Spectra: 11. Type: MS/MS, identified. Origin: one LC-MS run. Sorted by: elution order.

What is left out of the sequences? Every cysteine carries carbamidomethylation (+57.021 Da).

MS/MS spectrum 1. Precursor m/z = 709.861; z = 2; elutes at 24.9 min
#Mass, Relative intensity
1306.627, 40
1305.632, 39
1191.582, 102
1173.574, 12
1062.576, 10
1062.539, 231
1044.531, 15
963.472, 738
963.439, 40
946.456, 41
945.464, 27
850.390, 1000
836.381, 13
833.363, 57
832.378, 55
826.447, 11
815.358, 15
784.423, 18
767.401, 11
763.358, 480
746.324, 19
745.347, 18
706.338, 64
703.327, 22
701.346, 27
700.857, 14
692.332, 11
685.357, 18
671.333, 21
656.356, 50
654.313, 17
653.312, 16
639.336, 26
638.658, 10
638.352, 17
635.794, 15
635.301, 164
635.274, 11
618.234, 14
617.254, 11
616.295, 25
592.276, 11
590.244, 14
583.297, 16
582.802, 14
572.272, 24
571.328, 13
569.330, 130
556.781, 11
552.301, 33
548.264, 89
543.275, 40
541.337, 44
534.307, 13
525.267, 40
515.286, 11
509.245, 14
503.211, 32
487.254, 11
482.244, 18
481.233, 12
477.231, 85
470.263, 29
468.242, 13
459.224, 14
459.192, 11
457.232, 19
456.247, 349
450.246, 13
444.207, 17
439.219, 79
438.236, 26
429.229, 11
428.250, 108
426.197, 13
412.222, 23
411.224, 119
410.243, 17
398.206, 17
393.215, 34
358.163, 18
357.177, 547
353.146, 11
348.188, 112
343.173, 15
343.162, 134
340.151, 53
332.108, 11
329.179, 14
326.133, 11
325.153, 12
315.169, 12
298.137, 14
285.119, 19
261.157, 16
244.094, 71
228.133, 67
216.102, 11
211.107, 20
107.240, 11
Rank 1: INEVISGSSAEANK (99%)
Modifications: none | Calculated monoisotopic mass: 1417.7049 Da | Intensity explained: 77% | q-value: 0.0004
Fragment matches: 211.11 = b2-NH3 | 228.13 = b2 | 244.09 = internal-NE | 261.16 = y2 | 315.17 = y3-NH3 | 325.15 = internal-NEV-H2O | 329.18 = a3 | 340.15 = b3-NH3 | 343.16 = internal-NEV | 357.18 = b3 | 428.25 = a4 | 438.24 = b4-H2O | 439.22 = b4-NH3 | 444.21 = y4-NH3 | 456.25 = b4 | 482.24 = y10++ | 541.34 = a5 | 552.30 = b5-NH3 | 569.33 = b5 | 638.35 = b6-H2O | 639.34 = b6-NH3 | 653.31 = y13++ | 656.36 = b6 | 700.86 = p-H2O++ | 701.35 = p-NH3++ | 706.34 = y7 | 745.35 = y8-H2O | 746.32 = y8-NH3 | 763.36 = y8 | 832.38 = y9-H2O | 833.36 = y9-NH3 | 850.39 = y9 | 945.46 = y10-H2O | 946.46 = y10-NH3 | 963.47 = y10 | 1044.53 = y11-H2O | 1062.54 = y11 | 1173.57 = y12-H2O | 1191.58 = y12 | 1305.63 = y13 | 1306.63 = y13 isotope

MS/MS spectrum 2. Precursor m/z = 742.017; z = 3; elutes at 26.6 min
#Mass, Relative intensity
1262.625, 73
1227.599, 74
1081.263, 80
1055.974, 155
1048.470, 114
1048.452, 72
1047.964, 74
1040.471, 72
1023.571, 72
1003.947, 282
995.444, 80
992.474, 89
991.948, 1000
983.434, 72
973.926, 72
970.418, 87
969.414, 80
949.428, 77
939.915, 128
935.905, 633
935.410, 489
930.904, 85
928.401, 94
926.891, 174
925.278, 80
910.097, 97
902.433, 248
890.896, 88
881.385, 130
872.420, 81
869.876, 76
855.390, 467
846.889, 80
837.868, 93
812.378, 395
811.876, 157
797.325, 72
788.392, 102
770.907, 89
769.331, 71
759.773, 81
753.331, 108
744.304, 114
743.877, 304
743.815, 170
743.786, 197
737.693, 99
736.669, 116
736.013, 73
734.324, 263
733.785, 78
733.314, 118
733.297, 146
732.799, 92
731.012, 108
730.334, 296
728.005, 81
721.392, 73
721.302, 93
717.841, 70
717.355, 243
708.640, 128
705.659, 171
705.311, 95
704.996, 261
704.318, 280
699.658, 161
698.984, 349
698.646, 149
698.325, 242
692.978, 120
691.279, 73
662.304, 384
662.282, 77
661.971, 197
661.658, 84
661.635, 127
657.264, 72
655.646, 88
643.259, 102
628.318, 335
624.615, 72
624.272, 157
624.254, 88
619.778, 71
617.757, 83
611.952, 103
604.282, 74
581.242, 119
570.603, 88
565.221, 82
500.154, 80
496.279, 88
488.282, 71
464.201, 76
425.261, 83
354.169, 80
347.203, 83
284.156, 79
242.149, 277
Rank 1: IQICSHDDTYRDSTSVQAK (90%)
Modifications: only the fixed ones | Calculated monoisotopic mass: 2223.0226 Da | Intensity explained: 42% | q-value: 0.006
Fragment matches: 242.15 = b2 | 500.15 = internal-CSHD | 628.32 = y11++ | 661.64 = y17+++ | 661.97 = y17+++ isotope | 662.30 = y17+++ 2nd isotope | 704.32 = y18+++ | 736.01 = p-H2O+++ | 743.82 = b12-H2O++ | 744.30 = b12-NH3++ | 811.88 = y14++ | 837.87 = b14-H2O++ | 846.89 = y15-NH3++ | 855.39 = y15++ | 881.39 = b15-H2O++ | 926.89 = y16-NH3++ | 930.90 = b16-H2O++ | 935.41 = y16++ | 935.91 = y16++ isotope | 939.92 = b16++ | 969.41 = b8 | 970.42 = b8 isotope | 983.43 = y17-NH3++ | 991.95 = y17++ | 995.44 = b17-NH3++ | 1003.95 = b17++ | 1055.97 = y18++

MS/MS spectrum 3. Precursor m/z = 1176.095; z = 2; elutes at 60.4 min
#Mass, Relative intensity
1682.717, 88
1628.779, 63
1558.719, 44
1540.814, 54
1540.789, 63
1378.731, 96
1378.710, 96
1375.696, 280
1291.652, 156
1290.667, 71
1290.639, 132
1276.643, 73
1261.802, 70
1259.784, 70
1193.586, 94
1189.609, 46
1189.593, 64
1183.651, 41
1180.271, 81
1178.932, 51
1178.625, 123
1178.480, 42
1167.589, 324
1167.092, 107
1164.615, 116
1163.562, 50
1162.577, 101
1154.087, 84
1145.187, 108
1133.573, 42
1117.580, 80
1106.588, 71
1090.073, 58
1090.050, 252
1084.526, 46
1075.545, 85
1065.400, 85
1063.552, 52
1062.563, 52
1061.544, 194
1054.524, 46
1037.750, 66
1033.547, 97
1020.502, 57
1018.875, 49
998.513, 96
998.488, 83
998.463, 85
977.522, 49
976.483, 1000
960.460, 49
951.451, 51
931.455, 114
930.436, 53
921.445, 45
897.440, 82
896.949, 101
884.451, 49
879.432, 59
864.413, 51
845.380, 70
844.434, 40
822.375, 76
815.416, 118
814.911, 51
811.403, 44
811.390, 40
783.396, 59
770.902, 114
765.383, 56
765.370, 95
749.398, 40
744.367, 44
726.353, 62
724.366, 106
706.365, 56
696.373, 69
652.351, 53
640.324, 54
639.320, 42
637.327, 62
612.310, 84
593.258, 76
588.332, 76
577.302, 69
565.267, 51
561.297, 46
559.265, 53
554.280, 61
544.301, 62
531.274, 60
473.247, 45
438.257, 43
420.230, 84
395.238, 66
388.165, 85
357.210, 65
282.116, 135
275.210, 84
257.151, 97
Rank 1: TAALFGYSHLTGGVPGGQAEYVR (99%)
Modifications: none | Calculated monoisotopic mass: 2350.1706 Da | Intensity explained: 44% | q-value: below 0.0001
Fragment matches: 357.21 = b4 | 420.23 = y3-NH3 | 561.30 = b6 | 637.33 = y5 | 696.37 = a7 | 706.37 = b7-H2O | 724.37 = b7 | 765.38 = y6 | 770.90 = y15++ | 783.40 = a8 | 811.40 = b8 | 879.43 = y8 | 884.45 = b19-H2O++ | 930.44 = b9-H2O | 976.48 = y9 | 1033.55 = a10 | 1054.52 = y20++ | 1061.54 = b10 | 1075.55 = y10 | 1090.05 = y21++ | 1162.58 = b11 | 1167.09 = p-H2O++ | 1167.59 = p-NH3++ | 1189.59 = y12 | 1276.64 = b13 | 1290.64 = y13 | 1291.65 = y13 isotope | 1375.70 = b14 | 1540.79 = y15

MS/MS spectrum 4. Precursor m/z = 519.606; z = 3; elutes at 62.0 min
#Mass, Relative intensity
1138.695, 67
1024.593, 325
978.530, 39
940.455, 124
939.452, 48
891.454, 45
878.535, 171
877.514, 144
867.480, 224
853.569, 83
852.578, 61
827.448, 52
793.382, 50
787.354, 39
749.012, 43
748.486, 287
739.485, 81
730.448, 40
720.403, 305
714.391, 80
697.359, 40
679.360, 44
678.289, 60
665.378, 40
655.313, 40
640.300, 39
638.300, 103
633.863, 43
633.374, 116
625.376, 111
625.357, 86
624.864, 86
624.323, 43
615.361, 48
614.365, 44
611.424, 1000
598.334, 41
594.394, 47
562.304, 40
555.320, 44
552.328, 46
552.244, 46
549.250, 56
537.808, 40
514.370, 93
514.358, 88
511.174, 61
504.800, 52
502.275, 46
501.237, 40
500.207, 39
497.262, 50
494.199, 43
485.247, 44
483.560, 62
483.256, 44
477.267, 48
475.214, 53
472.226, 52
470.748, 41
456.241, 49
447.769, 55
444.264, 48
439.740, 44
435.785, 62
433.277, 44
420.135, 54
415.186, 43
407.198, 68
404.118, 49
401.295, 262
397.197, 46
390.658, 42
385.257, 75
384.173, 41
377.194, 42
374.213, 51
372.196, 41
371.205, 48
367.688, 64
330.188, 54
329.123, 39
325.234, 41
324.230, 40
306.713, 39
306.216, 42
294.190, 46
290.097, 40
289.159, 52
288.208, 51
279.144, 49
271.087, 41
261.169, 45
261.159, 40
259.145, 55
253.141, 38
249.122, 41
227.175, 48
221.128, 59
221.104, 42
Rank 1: MCQIFEHPLLLR (99%)
Modifications: only the fixed ones | Calculated monoisotopic mass: 1555.8003 Da | Intensity explained: 31% | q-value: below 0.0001
Fragment matches: 288.21 = y2 | 306.22 = y5++ | 324.23 = internal-PLL | 420.14 = b3 | 514.37 = y4 | 549.25 = internal-CQIF | 594.39 = y5-NH3 | 611.42 = y5 | 624.86 = y10-NH3++ | 633.37 = y10++ | 748.49 = y6 | 877.51 = y7 | 1024.59 = y8

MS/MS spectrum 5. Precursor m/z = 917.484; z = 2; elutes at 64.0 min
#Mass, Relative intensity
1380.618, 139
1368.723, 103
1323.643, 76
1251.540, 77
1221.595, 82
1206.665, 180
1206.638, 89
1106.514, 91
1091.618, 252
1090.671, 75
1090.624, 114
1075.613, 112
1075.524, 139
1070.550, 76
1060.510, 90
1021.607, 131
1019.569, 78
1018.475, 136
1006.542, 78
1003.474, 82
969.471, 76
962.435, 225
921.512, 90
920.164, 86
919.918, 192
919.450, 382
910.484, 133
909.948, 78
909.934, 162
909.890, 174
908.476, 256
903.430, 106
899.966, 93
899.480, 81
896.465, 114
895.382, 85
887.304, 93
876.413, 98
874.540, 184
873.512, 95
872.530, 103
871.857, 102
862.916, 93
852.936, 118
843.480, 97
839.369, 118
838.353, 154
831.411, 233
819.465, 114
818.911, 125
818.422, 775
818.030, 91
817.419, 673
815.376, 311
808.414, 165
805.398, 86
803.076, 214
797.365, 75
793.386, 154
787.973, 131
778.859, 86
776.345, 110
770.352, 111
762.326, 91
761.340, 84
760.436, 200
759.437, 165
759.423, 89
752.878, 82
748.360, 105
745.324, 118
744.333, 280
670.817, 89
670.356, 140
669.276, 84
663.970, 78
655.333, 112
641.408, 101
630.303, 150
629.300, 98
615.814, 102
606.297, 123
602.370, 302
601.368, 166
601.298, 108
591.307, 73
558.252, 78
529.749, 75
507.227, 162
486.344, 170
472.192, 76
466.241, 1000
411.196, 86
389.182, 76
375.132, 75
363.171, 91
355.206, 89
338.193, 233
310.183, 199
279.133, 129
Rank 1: LSHQYDAFLASDVVIR (99%)
Modifications: none | Calculated monoisotopic mass: 1832.9421 Da | Intensity explained: 29% | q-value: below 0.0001
Fragment matches: 310.18 = a3 | 466.24 = b4 | 486.34 = y4 | 529.75 = b9-NH3++ | 601.37 = y5 | 629.30 = b5 | 744.33 = b6 | 759.44 = y7 | 797.37 = b7-H2O | 808.41 = y14-H2O++ | 815.38 = b7 | 817.42 = y14++ | 872.53 = y8 | 908.48 = p-H2O++ | 962.44 = b8 | 1075.52 = b9 | 1090.62 = y10 | 1368.72 = y12

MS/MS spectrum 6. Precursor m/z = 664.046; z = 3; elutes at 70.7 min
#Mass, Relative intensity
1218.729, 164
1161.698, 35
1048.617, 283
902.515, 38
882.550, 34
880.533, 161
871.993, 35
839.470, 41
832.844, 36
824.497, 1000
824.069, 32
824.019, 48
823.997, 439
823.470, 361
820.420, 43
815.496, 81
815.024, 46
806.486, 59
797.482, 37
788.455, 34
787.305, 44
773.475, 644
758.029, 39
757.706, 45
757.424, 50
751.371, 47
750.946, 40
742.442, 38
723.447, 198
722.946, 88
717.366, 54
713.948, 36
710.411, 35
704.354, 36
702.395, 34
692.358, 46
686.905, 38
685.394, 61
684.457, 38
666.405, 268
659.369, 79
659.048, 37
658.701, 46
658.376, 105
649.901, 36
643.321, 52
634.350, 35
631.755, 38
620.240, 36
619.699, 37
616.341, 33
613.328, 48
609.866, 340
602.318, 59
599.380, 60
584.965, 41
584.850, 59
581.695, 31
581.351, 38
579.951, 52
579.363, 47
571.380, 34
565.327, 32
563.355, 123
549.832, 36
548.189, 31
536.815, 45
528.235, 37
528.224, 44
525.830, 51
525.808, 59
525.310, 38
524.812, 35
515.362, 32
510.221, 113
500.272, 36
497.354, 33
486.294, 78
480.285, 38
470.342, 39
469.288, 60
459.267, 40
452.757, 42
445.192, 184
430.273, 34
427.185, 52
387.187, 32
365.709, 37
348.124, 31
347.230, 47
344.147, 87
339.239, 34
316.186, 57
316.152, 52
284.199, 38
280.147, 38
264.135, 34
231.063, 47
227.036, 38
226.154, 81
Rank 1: DDLTTLIGLPKPIHESIK (99%)
Modifications: none | Calculated monoisotopic mass: 1989.1146 Da | Intensity explained: 48% | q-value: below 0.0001
Fragment matches: 226.15 = internal-PK | 231.06 = b2 | 284.20 = internal-LIG | 316.15 = a3 | 316.19 = internal-LTT | 339.24 = internal-LPK | 344.15 = b3 | 347.23 = y3 | 427.19 = b4-H2O | 445.19 = b4 | 524.81 = y9++ | 525.31 = y9++ isotope | 528.24 = b5-H2O | 581.35 = y10++ | 609.87 = y11++ | 613.33 = y5 | 658.38 = p-NH3+++ | 666.41 = y12++ | 702.40 = internal-PKPIHE | 713.95 = y13-H2O++ | 722.95 = y13++ | 773.48 = y14++ | 815.50 = y15-NH3++ | 823.47 = y7 | 824.00 = y15++ | 880.53 = y16++ | 1048.62 = y9 | 1161.70 = y10 | 1218.73 = y11

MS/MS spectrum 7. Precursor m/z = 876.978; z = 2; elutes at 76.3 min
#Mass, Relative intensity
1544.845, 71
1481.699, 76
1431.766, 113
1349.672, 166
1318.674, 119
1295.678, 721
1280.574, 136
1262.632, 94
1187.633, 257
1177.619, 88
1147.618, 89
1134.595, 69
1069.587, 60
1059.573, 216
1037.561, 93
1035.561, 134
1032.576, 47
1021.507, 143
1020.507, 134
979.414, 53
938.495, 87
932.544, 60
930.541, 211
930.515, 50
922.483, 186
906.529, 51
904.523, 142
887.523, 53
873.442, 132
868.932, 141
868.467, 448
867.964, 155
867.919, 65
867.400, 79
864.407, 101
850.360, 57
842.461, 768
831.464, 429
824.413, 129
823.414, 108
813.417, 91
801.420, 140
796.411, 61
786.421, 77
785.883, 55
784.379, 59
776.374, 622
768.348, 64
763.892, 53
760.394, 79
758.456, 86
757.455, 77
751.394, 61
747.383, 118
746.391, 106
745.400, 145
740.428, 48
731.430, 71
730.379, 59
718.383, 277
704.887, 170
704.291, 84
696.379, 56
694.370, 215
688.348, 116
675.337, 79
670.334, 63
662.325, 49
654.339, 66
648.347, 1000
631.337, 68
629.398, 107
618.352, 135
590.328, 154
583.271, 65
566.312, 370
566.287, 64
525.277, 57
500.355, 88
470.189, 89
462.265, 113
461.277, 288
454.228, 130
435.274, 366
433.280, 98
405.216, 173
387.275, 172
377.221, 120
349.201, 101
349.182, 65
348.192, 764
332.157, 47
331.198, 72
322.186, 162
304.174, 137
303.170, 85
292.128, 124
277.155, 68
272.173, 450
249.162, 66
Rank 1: HALLMQEVIQQLSSR (99%)
Modifications: none | Calculated monoisotopic mass: 1751.9352 Da | Intensity explained: 29% | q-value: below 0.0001
Fragment matches: 304.17 = b3-H2O | 322.19 = b3 | 332.16 = y3-NH3 | 349.18 = y3 | 435.27 = b4 | 462.27 = y4 | 566.31 = b5 | 590.33 = y5 | 694.37 = b6 | 718.38 = y6 | 746.39 = b13++ | 823.41 = b7 | 831.46 = y7 | 867.96 = p-H2O++ | 868.47 = p-NH3++ | 922.48 = b8 | 930.54 = y8 | 1035.56 = b9 | 1059.57 = y9 | 1187.63 = y10 | 1318.67 = y11 | 1431.77 = y12 | 1544.85 = y13

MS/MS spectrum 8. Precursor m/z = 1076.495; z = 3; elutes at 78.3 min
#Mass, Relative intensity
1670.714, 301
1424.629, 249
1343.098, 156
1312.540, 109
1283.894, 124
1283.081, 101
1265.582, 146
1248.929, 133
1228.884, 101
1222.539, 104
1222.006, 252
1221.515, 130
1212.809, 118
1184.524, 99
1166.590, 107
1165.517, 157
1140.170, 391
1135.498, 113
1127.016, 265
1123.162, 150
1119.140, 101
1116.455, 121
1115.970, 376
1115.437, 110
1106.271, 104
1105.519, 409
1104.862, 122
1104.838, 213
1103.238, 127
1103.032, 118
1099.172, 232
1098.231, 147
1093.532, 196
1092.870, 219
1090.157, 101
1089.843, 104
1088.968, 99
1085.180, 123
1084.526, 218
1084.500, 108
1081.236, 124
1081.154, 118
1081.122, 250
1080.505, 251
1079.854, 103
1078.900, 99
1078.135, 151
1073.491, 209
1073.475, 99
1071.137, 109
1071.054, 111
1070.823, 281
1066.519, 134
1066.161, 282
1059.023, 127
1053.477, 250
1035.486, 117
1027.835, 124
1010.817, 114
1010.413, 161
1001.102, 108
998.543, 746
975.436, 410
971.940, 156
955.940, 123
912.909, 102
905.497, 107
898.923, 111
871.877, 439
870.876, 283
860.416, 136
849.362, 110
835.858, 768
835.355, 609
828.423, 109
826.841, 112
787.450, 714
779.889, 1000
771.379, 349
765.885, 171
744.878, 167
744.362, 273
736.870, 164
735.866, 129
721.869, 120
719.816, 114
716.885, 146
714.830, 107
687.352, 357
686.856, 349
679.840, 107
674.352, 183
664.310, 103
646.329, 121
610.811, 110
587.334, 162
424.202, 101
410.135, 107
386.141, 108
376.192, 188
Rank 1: RGPLYSLPNPNYDAPDGDYFDTTNYFSK (90%)
Modifications: none | Calculated monoisotopic mass: 3226.4520 Da | Intensity explained: 40% | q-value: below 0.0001
Fragment matches: 587.33 = b5 | 674.35 = b6 | 686.86 = b12++ | 687.35 = b12++ isotope | 735.87 = b13-NH3++ | 744.36 = b13++ | 771.38 = b14-NH3++ | 779.89 = b14++ | 787.45 = b7 | 826.84 = y14-NH3++ | 828.42 = b15++ | 835.36 = y14++ | 835.86 = y14++ isotope | 860.42 = y7 | 870.88 = y15++ | 971.94 = b18++ | 975.44 = y8 | 998.54 = b9 | 1053.48 = b19++ | 1070.82 = p-NH3+++ | 1127.02 = b20++ | 1184.52 = b21++ | 1312.54 = y23-NH3++

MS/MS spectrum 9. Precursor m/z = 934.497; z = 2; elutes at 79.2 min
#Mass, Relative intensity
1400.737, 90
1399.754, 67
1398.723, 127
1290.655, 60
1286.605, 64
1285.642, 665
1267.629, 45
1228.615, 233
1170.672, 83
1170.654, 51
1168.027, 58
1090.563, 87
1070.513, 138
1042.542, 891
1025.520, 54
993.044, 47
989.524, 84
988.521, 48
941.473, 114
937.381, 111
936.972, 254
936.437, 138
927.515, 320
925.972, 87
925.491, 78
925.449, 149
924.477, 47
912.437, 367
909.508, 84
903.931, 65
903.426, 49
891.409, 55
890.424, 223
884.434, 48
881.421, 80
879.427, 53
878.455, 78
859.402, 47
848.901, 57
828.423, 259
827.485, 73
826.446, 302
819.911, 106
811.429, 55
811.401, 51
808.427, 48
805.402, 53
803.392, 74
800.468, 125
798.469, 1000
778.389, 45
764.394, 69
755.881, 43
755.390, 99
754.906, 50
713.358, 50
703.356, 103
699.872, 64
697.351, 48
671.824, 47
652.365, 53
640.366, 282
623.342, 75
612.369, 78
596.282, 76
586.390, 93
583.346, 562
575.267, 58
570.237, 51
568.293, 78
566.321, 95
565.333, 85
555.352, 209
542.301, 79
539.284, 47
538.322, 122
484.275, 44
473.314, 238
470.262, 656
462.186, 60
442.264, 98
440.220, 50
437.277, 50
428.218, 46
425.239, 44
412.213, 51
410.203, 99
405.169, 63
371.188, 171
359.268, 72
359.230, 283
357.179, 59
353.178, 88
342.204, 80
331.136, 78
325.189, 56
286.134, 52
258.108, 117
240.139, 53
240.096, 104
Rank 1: LVEQLGWDEPDINVLK (99%)
Modifications: none | Calculated monoisotopic mass: 1866.9727 Da | Intensity explained: 59% | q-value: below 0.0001
Fragment matches: 258.11 = internal-EQ | 342.20 = b3 | 357.18 = internal-VEQ | 359.27 = y3 | 442.26 = a4 | 470.26 = b4 | 473.31 = y4 | 539.28 = internal-PDINV | 555.35 = a5 | 565.33 = b5-H2O | 566.32 = b5-NH3 | 583.35 = b5 | 586.39 = y5 | 612.37 = a6 | 623.34 = b6-NH3 | 640.37 = b6 | 652.37 = internal-PDINVL | 699.87 = y12++ | 755.39 = y13-NH3++ | 798.47 = y7 | 808.43 = b7-H2O | 819.91 = y14-NH3++ | 826.45 = b7 | 828.42 = y14++ | 909.51 = y8-H2O | 925.49 = p-H2O++ | 925.97 = p-NH3++ | 927.52 = y8 | 941.47 = b8 | 1025.52 = y9-NH3 | 1042.54 = y9 | 1070.51 = b9 | 1228.62 = y10 | 1267.63 = y11-H2O | 1285.64 = y11 | 1398.72 = y12
Likely interfering peptide: AVCMLSNTTAIAEAWAR/2 at m/z 932.96, with 462.19 = b4 | 575.27 = b5 | 703.36 = y6 | 988.52 = y9

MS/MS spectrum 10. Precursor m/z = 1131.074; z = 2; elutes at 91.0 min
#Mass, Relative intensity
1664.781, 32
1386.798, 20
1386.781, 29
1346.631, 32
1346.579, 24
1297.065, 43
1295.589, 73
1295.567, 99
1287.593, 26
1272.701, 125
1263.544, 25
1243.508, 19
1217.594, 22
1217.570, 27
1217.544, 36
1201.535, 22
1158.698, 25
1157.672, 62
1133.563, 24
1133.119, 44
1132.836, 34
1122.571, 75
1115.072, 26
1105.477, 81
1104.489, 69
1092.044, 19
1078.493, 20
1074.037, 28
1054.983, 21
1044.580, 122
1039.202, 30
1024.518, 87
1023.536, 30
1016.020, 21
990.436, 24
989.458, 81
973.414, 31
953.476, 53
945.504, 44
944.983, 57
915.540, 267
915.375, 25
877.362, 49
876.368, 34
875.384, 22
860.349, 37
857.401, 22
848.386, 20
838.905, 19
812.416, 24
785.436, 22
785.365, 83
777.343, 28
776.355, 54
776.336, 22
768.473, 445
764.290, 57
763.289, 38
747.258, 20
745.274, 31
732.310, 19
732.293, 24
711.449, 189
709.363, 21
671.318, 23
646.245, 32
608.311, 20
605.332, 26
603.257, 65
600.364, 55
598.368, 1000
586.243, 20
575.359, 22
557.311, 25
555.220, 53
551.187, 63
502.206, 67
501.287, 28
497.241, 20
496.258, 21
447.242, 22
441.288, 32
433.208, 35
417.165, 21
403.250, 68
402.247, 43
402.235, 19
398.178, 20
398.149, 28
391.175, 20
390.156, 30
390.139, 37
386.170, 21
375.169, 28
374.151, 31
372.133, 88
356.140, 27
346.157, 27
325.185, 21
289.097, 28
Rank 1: NVCQTCLLDLEFGLPVQVR (99%)
Modifications: only the fixed ones | Calculated monoisotopic mass: 2260.1344 Da | Intensity explained: 55% | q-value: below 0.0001
Fragment matches: 289.10 = internal-CQ | 325.19 = internal-PVQ | 346.16 = a3 | 356.14 = b3-H2O | 374.15 = b3 | 375.17 = internal-TCL | 402.25 = y3 | 502.21 = b4 | 598.37 = y5 | 603.26 = b5 | 711.45 = y6 | 745.27 = b6-H2O | 763.29 = b6 | 768.47 = y7 | 876.37 = b7 | 915.54 = y8 | 989.46 = b8 | 1016.02 = y17-NH3++ | 1024.52 = y17++ | 1044.58 = y9 | 1104.49 = b9 | 1122.57 = p-NH3++ | 1157.67 = y10 | 1217.57 = b10 | 1272.70 = y11 | 1346.63 = b11

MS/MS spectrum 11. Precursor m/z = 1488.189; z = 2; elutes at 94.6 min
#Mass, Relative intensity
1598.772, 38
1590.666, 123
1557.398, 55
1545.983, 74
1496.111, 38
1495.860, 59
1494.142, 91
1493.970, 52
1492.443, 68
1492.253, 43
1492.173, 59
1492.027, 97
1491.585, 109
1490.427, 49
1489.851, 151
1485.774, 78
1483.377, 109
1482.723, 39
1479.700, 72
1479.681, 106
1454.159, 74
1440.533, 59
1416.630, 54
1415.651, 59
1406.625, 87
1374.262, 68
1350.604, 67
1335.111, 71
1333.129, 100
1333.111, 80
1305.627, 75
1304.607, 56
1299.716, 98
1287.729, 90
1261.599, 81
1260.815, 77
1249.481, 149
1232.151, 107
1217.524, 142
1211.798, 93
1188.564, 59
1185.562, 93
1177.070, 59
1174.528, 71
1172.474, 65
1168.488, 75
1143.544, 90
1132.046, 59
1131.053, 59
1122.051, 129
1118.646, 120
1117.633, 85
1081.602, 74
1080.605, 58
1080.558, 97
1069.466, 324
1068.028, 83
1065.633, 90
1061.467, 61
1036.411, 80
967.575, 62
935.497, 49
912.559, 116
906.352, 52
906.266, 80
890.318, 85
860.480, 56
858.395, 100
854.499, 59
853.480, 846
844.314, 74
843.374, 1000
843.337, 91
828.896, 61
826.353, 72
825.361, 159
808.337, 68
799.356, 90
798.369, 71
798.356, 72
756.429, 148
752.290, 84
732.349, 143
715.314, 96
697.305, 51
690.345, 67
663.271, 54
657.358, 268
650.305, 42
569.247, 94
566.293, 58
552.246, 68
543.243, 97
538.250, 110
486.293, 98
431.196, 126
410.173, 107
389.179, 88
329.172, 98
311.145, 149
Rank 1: FYGSPYQPEFCDWAFNLPVNGPELK (98%)
Modifications: only the fixed ones | Calculated monoisotopic mass: 2974.3636 Da | Intensity explained: 37% | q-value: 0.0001
Fragment matches: 486.29 = y4 | 552.25 = b5 | 657.36 = y6 | 697.31 = b6-H2O | 715.31 = b6 | 756.43 = y7 | 825.36 = b7-H2O | 826.35 = b7-NH3 | 843.37 = b7 | 853.48 = y8 | 1069.47 = b9 | 1080.61 = y10 | 1081.60 = y10 isotope | 1122.05 = y19-H2O++ | 1131.05 = y19++ | 1304.61 = y22++ | 1333.13 = y23++ | 1479.68 = p-NH3++ | 1491.59 = b12

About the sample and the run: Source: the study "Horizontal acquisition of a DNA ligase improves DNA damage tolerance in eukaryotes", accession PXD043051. Species: Adineta vaga. Conditions of this sample: material: whole animal soluble protein extract. Proteins were proteolysed with trypsin. Instrument for these spectra: timsTOF Pro.